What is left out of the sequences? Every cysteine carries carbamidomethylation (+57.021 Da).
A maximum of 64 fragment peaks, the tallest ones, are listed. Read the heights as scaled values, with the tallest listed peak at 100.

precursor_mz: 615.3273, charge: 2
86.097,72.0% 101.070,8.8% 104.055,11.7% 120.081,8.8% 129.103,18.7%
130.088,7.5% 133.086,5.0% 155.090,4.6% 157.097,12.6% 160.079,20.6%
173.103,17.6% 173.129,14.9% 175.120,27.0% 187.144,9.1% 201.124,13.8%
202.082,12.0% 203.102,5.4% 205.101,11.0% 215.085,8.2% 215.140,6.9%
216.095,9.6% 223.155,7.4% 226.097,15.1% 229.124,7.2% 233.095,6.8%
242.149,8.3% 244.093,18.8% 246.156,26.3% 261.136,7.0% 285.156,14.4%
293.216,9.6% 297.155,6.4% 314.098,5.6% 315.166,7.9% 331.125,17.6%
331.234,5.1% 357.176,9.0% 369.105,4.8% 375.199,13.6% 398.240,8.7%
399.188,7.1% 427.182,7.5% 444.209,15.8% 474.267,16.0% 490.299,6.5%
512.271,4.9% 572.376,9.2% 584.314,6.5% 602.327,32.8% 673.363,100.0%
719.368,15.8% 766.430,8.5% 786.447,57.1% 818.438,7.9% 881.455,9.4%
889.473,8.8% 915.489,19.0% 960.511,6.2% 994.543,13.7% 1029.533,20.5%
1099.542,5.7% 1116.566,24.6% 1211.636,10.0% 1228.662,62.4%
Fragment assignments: 175.120 y1 +R | 246.156 y2 +A | 375.199 y3 +E | 474.267 y4 +V | 602.327 y5 +Q | 673.363 y6 +A | 786.447 y7 +L | 915.489 y8 +E | 1029.533 y9 +N | 1116.566 y10 +S | 201.124 b2 +IS | 315.166 b3 +N | 444.209 b4 +E | 584.314 y5-H2O | 1099.542 y10-NH3 | 297.155 b3-H2O | 427.182 b4-NH3 | 173.129 a2 | 202.082 internal-SN | 244.093 internal-NE | 331.125 internal-SNE | 357.176 internal-NEL | 86.097 imm(L/I) | 101.070 imm(Q)
Ranked matches:
1. ISNELAQVEAR - 99%
Modifications: none
Calculated mass: 1228.6412 Da
Explained intensity: 56%
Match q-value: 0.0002
Residues the ladder does not order: none

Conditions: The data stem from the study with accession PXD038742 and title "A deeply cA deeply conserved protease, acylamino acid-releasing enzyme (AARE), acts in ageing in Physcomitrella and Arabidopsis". Recorded for this sample: organism: Physcomitrella patens. Cleaved with trypsin. The instrument in this experiment was Q Exactive.